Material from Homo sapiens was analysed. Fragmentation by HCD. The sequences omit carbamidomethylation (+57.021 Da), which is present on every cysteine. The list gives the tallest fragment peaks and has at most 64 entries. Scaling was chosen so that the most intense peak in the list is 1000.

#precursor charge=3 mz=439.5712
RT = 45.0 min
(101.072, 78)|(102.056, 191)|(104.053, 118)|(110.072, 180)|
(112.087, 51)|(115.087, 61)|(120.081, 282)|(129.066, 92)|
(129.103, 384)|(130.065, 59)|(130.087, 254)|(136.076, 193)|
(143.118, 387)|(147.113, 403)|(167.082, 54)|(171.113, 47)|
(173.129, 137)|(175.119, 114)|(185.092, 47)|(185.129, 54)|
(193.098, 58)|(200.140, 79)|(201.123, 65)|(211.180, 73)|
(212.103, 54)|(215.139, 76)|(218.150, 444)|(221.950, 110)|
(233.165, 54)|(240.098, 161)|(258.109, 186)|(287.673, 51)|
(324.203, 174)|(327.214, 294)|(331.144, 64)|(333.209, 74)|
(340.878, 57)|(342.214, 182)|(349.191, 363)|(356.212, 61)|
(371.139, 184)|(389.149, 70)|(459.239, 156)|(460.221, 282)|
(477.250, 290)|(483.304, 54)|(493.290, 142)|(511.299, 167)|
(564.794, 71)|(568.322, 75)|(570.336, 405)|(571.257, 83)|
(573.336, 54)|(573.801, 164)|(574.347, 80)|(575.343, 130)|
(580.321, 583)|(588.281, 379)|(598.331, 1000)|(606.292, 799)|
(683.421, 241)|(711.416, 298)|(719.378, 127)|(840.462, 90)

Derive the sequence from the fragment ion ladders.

The uncharged mass of the precursor at m/z 439.5712 (3+) is 1315.692 Da.

Series: y; read from: C-terminus; start: water plus a proton (19.018):
y1 147.113: +128.095 = K
y2 218.150: +71.037 = A
y3 349.191: +131.041 = M
y4 477.250: +128.059 = Q
y5 606.292: +129.042 = E
y6 719.378: +113.086 = L/I
Taking the last y ion from MH+ leaves 597.32 = an unassigned stretch

We read the b series from the N-terminus, starting from a proton (1.007):
b2 171.113: +170.106 = tentatively A + V, or G + L/I, order unknown
b3 327.214: +156.101 = R
b5 511.299: +184.085 = tentatively P + S, order unknown
b6 598.331: +87.032 = S
b7 711.416: +113.085 = L/I
b8 840.462: +129.046 = E

These steps get as far as [170.106]R[184.085]SLEQMAK, leaving the gaps open. Leu and Ile weigh the same, so both are written L.

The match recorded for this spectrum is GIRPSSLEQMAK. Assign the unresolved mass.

170.106 = GI (calculated 170.106)
184.085 = PS (calculated 184.085)
The peptide's calculated mass is 1315.692 Da.

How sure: 0.99
Assignments: {"101.072": "imm. Q", "102.056": "imm. E", "104.053": "imm. M", "112.087": "imm. R-17", "129.103": "y1-18", "130.087": "y1-17", "143.118": "a2", "147.113": "y1", "167.082": "int PS-18", "171.113": "b2", "185.092": "int PS", "200.140": "y2-18", "201.123": "y2-17", "218.150": "y2", "240.098": "int EQ-18", "258.109": "int EQ", "327.214": "b3", "331.144": "int QMA", "349.191": "y3", "356.212": "b7^2", "371.139": "int EQM-18", "389.149": "int EQM", "459.239": "y4-18", "460.221": "y4-17", "477.250": "y4", "483.304": "a5", "493.290": "b5-18", "511.299": "b5", "564.794": "y10-18^2", "570.336": "a6", "573.801": "y10^2", "580.321": "b6-18", "588.281": "y5-18", "598.331": "b6", "606.292": "y5", "683.421": "a7", "711.416": "b7", "719.378": "y6", "840.462": "b8"}